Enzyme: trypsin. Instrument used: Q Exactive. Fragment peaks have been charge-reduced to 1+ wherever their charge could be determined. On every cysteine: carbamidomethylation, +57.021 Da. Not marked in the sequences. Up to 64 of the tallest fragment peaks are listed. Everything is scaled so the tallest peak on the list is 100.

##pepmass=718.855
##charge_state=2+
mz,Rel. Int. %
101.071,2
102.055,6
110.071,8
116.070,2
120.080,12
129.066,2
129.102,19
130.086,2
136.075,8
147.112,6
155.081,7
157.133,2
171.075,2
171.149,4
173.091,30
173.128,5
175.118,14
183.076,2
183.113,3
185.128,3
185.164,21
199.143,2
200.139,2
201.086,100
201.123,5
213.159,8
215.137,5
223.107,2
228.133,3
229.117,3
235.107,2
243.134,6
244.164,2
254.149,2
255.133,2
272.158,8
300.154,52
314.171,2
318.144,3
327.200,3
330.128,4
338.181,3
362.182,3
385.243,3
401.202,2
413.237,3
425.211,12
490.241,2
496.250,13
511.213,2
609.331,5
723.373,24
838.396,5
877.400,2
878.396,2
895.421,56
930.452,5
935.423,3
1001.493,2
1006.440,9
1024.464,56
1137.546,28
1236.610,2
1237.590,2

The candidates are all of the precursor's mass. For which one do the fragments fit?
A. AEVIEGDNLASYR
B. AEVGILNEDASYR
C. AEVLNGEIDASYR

The answer is A, AEVIEGDNLASYR. b and y ions with a match: 14 for A, 8 for B and 10 for C.

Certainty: 99%
Annotation: {"Imm-E": 102.06, "Imm-Y": 136.08, "int. LA-CO": 157.13, "a2": 173.09, "y1": 175.12, "b2-H2O": 183.08, "int. LA": 185.13, "int. VI-CO": 185.16, "int. NL-CO": 200.14, "b2": 201.09, "int. EV-CO": 201.12, "int. VI": 213.16, "int. IE-CO": 215.14, "int. NL": 228.13, "int. EV": 229.12, "int. IE": 243.13, "a3": 272.16, "b3": 300.15, "y2": 338.18, "a4": 385.24, "b4": 413.24, "y3": 425.21, "y4": 496.25, "y5": 609.33, "y6": 723.37, "y7": 838.40, "y8-NH3": 878.40, "y8": 895.42, "y9": 1024.46, "y10": 1137.55, "y11": 1236.61}